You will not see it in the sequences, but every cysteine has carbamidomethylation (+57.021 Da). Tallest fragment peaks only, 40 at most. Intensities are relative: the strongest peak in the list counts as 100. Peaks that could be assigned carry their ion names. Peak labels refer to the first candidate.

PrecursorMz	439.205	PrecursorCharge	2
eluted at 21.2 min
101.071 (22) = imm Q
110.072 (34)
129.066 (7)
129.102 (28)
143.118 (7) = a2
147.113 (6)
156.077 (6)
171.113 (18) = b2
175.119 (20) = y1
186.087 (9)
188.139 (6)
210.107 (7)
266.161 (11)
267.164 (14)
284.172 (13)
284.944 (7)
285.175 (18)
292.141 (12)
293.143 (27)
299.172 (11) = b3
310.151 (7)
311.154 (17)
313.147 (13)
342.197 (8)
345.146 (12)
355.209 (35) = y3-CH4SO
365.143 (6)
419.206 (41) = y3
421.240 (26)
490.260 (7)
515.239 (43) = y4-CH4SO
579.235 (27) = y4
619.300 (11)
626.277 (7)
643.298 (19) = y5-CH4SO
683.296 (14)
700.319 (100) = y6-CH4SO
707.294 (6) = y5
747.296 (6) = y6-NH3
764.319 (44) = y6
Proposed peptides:
1. IGQCPM[Oxidation]R | 0.99
Formula: C34H60N12O11S2 | Monoisotopic mass: 876.3946 Da | Matched intensity: 54% | Bond coverage: 5 of 6 | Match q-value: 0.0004 | From protein: Lambda-crystallin homolog (CRYL1, Q9Y2S2)

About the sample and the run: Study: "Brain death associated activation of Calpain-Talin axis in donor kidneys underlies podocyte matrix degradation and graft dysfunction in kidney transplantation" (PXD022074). Sample source (organism): Homo sapiens. Sample conditions: run type: fraction series; material: kidney cortex biopsy, pooled; fraction: gel slice 16. Proteins were subjected to digestion with trypsin. Which instrument? Q Exactive HF.